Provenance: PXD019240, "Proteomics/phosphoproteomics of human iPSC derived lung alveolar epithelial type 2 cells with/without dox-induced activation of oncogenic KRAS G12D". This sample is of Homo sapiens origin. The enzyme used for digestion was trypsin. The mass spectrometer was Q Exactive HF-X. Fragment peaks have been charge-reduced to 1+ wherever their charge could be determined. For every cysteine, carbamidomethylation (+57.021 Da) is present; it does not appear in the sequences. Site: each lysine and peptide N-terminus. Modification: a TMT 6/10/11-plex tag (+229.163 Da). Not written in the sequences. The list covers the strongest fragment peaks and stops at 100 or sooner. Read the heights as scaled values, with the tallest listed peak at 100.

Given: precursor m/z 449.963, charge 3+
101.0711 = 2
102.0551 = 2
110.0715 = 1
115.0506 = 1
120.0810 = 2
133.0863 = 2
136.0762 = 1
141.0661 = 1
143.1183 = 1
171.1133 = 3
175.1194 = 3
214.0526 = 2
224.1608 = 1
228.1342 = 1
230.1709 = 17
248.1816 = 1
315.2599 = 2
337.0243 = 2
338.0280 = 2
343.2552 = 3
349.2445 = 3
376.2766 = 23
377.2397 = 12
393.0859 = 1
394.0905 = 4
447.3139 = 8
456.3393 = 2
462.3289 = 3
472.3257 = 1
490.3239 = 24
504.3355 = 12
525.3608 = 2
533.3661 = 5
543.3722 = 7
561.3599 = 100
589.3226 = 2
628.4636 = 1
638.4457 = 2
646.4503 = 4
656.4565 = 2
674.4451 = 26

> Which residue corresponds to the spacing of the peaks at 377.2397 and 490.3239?
The residue mass of leucine or isoleucine (L/I) is 113.0841, which matches the gap of 113.0842.

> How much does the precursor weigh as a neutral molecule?
1346.867 Da [(m/z − 1.00728) × 3].

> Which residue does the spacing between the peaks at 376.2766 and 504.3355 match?
A gap of 128.0589 fits glutamine (Q), residue mass 128.0586.

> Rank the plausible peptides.
FLLLQQK
Certainty: 0.90

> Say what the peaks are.
376.2766: y1; 504.3355: y2; 377.2397: b1; 490.3239: b2; 349.2445: a1; 462.3289: a2; 674.4451: prec²⁺; 101.0711: Imm-Q; 120.0810: Imm-F; 230.1709: tag ion

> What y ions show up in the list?
y1 and y2.